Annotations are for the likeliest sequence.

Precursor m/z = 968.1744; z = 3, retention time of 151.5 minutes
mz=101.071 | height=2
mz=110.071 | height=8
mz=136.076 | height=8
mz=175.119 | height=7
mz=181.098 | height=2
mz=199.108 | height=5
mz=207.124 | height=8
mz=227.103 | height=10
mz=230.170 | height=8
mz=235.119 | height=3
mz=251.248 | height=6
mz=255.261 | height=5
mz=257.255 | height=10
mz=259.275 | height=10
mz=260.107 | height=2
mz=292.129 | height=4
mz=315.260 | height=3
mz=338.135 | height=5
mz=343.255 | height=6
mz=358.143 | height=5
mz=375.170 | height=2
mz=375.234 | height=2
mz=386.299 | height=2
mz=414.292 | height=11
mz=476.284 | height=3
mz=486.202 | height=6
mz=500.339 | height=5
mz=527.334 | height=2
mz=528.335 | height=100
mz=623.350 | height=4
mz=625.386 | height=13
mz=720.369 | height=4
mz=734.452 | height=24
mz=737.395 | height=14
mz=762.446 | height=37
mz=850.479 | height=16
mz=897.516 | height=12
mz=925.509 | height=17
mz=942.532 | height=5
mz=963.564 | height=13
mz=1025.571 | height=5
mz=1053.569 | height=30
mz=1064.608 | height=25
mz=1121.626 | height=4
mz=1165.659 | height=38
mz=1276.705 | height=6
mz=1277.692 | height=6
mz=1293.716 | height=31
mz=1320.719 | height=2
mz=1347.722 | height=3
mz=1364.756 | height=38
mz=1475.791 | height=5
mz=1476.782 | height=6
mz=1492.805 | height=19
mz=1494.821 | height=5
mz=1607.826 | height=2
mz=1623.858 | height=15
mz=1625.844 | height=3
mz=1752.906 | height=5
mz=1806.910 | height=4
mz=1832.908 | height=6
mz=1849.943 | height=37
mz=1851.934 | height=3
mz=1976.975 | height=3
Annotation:
ion	m/z
y1+ +R	175.119
y3+ +VT	375.234
y4+ +T	476.284
y5+ +F	623.350
y6+ +N	737.395
y7+ +I	850.479
y8+ +L	963.564
y9+ +T	1064.608
y10+ +T	1165.659
y11+ +Q	1293.716
y12+ +A	1364.756
y13+ +Q	1492.805
y14+ +M	1623.858
y15+ +E	1752.906
y16+ +P	1849.943
b1+ +(tmt)-L	343.255
b2+ +A	414.292
b3+ +N	528.335
b4+ +P	625.386
b5+ +H	762.446
b6+ +Y	925.509
b7+ +Q	1053.569
y6-NH3+	720.369
y12-NH3+	1347.722
y13-NH3+	1475.791
y16-NH3+	1832.908
a1+	315.260
a2+	386.299
a3+	500.339
a5+	734.452
a6+	897.516
a7+	1025.571
internal PE-CO	199.108
internal PH-CO	207.124
internal PE	227.103
internal PH	235.119
internal MQ	260.107
internal YQ	292.129
internal PEM	358.143
internal QPEM	486.202
Imm-Q	101.071
Imm-H	110.071
Imm-Y	136.076
tag ion	230.170
y13-NH3+ isotope	1476.782
Rank 1: (tmt)-LANPHYQPEMQAQTTLINFTVTR [99%]
Formula: C126[13C]4H205N34[15N]O38S | Precursor error: +0.1 ppm | Backbone bonds with an ion: 21 of 22 | Order not fixed by the main ion series: V21-T22

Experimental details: Source organism: Mytilus galloprovincialis. The sample: run type: fraction series; material: gills; mixed conditions: control, solvent control (acetone) and TDCPP 10 µg/L at 7 and 28 days; extract: high pH reversed-phase peptide fraction; fraction: fraction 7. The protease used was trypsin. MS instrument: LTQ Orbitrap Elite.